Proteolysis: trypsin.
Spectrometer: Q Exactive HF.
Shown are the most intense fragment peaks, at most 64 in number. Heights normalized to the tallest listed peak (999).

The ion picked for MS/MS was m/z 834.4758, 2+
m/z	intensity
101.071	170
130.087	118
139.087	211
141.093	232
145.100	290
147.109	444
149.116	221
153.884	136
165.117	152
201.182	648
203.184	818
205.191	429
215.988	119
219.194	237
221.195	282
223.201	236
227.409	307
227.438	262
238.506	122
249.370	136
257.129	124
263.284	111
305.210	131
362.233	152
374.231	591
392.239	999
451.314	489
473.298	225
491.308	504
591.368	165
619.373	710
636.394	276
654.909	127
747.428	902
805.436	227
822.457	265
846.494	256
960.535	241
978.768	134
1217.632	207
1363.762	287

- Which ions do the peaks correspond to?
  451.314 (y1), 822.457 (y4), 392.239 (b1), 491.308 (b2), 619.373 (b3), 747.428 (b4), 846.494 (b5), 960.535 (b6), 1217.632 (b8), 805.436 (y4-NH3), 473.298 (b2-H2O), 591.368 (a3), 101.071 (immonium Q), 305.210 (whole tag)

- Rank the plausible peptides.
  [iTRAQ8plex]-SVQQVNQEK[iTRAQ8plex] (almost certain, 99%)

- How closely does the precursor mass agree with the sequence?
  Calculated m/z 834.4805 implies an error of -5.6 ppm.

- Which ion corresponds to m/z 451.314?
  The peak at m/z 451.314 comes from y1, that is, the last residue (K), charge 1+.